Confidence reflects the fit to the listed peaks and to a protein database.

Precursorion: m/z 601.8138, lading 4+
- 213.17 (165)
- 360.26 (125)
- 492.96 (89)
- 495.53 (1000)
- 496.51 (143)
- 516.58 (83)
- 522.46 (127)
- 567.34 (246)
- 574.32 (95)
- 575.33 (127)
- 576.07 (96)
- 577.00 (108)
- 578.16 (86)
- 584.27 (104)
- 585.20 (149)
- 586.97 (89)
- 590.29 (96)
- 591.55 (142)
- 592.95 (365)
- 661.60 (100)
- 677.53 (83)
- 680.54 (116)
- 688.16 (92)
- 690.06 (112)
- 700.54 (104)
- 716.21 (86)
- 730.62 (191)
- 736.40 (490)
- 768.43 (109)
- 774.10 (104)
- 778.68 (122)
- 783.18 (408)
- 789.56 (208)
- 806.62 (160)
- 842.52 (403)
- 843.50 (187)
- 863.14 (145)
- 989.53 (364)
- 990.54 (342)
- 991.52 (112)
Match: VVATGSDPLNEEERNLLSVAYK
Confidence: 90%
Modifications: none
Formula: C104H170N28O37
Calculated monoisotopic mass: 2403.2282 Da
Error: -0.9 ppm
Backbone bonds with an ion: 6 of 21
Neutral mass: 2403.226 Da
Fragment ions:
* 522.46 = y13^3+
* 567.34 = y5
* 661.60 = y11^2+
* 680.54 = y6
* 736.40 = y20^3+
* 783.18 = y13^2+
* 806.62 = b15^2+
* 863.14 = b16^2+

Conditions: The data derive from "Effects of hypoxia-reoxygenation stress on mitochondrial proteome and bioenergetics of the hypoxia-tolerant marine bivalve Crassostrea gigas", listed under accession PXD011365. The biological material was derived from Magallana gigas. Sample conditions: material: gill mitochondria; extract: phosphoprotein-enriched mitochondrial proteins. The proteins were cleaved with trypsin. Low-resolution MS/MS; allow 0.5 m/z on fragment masses.